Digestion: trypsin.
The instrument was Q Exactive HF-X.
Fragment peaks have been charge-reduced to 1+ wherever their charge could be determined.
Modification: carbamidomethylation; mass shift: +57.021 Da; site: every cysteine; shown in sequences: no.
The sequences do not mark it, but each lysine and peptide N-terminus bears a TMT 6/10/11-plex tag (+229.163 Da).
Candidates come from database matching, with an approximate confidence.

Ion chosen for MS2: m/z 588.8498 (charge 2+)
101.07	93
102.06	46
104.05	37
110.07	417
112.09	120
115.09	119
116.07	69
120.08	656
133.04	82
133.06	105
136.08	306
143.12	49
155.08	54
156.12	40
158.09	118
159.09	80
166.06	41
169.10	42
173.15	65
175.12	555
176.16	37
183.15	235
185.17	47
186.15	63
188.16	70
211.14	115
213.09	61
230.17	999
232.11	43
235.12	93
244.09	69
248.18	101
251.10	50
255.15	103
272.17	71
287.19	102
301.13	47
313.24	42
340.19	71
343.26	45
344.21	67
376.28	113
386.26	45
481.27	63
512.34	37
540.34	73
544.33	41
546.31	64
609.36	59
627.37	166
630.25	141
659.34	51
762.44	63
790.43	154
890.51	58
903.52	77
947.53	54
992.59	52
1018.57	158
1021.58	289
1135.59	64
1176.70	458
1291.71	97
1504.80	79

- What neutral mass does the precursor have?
  Multiplying (m/z − 1.00728) by 2 gives a neutral mass of 1175.685 Da.

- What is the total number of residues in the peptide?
  The peptide has 9 residues.

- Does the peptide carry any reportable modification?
  No, none to report.

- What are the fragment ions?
  112.09 immonium R-NH3, 136.08 immonium Y, 158.09 y1-NH3, 175.12 y1, 230.17 whole tag, 287.19 b1, 512.34 a4, 540.34 b4, 609.36 b5-H2O, 627.37 b5, 762.44 a6, 790.43 b6, 890.51 y8, 903.52 b7, 1176.70 prec

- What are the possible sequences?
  {"GPGVSYLVR": "confident, 98%"}

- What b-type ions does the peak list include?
  b1, b4, b5, b6 and b7.

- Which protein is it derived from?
  SHC-transforming protein 1 (SHC1, P29353), residues 157 to 165.